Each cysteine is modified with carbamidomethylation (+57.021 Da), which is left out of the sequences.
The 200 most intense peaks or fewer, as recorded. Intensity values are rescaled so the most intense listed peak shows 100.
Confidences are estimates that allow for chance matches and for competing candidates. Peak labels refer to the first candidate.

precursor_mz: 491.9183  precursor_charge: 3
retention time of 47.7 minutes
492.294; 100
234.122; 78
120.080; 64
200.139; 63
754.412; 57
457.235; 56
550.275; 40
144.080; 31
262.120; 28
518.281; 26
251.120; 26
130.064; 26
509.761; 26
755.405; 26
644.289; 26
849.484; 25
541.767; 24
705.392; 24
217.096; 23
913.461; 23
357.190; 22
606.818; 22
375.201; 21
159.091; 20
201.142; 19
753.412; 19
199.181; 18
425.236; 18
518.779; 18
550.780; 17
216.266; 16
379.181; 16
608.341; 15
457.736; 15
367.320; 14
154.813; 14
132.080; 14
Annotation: 234.122: a2, 120.080: Imm-F, 457.235: y8++, 550.275: y9++, 262.120: b2, 644.289: y5, 541.767: y9-NH3++, 913.461: y8, 357.190: b3-H2O, 606.818: y10++, 375.201: b3, 159.091: Imm-W, 425.236: y8-CH4SO++, 550.780: y9++ M+1, 457.736: y8++ M+1
Top candidate: NFLWGLVHQGM[Oxidation]R
Reliability: 90%
Mods: oxidation on M11
Molecular formula: C67H100N20O16S
Share of listed intensity explained: 43%
Bonds covered: 4 of 11
Measured neutral mass: 1472.733 Da

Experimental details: Sample species: Caenorhabditis elegans. Proteins were cut into peptides with trypsin. Instrument: Orbitrap Exploris 480, HCD.